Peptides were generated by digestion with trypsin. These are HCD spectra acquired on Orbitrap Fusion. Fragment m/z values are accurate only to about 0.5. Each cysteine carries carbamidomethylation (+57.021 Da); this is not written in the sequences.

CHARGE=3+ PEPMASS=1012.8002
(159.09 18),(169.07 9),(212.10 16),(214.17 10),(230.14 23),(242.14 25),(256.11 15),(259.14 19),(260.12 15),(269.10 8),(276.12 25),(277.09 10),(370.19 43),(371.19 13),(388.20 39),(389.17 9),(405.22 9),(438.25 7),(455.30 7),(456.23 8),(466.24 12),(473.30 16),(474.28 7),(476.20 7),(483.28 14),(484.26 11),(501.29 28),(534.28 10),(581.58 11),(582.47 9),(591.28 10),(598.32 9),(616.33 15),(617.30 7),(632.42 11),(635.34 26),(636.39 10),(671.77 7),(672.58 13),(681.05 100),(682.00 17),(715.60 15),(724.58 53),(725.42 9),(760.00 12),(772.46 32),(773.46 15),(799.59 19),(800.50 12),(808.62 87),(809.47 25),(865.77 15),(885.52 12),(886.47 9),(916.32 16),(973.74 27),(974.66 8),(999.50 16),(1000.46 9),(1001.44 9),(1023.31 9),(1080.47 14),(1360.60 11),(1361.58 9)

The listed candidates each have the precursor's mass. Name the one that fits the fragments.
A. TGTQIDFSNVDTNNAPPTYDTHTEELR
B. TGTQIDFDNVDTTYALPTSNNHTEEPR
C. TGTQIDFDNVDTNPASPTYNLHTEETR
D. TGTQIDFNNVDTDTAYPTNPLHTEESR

C, which is TGTQIDFDNVDTNPASPTYNLHTEETR.

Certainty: confident
Annotation:
b2	159.09
b3-H2O	242.14
y2-NH3	259.14
y2	276.12
b4-H2O	370.19
b4	388.20
b4+i	389.17
y3	405.22
a5	473.30
b5-H2O	483.28
b5	501.29
y4	534.28
b6-H2O	598.32
b6	616.33
y10^2	632.42
y5	635.34
y5+i	636.39
y11-H2O^2	671.77
y11^2	681.05
y12^2	724.58
y13^2 or b14^2	760.00
y6	772.46
y6+i	773.46
y14-H2O^2	799.59
y14^2	808.62
y15^2	865.77
y7	885.52
y16^2	916.32
y17^2	973.74
y8	999.50
y8+i	1000.46
y18^2	1023.31
y19^2	1080.47
y11	1360.60
y11+i	1361.58